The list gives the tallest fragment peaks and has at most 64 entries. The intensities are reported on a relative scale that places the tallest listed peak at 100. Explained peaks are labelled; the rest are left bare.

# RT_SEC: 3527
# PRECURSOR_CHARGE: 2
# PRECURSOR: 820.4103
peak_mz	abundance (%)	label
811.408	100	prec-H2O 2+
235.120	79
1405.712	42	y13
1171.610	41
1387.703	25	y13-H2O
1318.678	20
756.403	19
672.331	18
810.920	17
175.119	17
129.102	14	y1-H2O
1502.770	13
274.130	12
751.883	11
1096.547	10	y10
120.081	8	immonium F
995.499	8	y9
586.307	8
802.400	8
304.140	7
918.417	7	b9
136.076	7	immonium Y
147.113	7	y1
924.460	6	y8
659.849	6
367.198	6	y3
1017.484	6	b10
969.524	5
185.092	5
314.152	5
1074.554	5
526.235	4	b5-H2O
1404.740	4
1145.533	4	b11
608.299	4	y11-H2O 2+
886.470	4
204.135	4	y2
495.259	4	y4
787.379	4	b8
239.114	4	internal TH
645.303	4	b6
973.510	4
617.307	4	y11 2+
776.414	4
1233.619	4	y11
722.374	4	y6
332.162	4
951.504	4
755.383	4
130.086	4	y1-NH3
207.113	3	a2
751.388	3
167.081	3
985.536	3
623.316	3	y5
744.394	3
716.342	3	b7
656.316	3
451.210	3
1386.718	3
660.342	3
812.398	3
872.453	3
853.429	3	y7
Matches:
1. SFATHTAAMVQQYGK: 0.90
Molecular formula: C72H110N20O22S
Share of listed intensity explained: 46%
Backbone bonds with an ion: 12 of 14
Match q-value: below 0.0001
Protein match: Nuclear receptor coactivator 7 (NCOA7, Q8NI08)
Location: 670-684
Organism: Homo sapiens

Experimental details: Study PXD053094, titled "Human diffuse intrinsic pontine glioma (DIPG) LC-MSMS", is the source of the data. The sample under study is from Homo sapiens. Whole-cell lysates of DIPG cells immunoprecipitated with anti-Flag affinity gel, eluates run on SDS-PAGE, Coomassie-stained bands excised, in-gel digested and analysed by LC-MS/MS on a Q Exactive HF; database search against human UniProt at 1% FDR. The sample: material: anti-Flag immunoprecipitate from whole-cell lysate; extract: Flag affinity pull-down, SDS-PAGE gel bands. Digestion was done with trypsin. Which instrument and fragmentation? Q Exactive HF and HCD.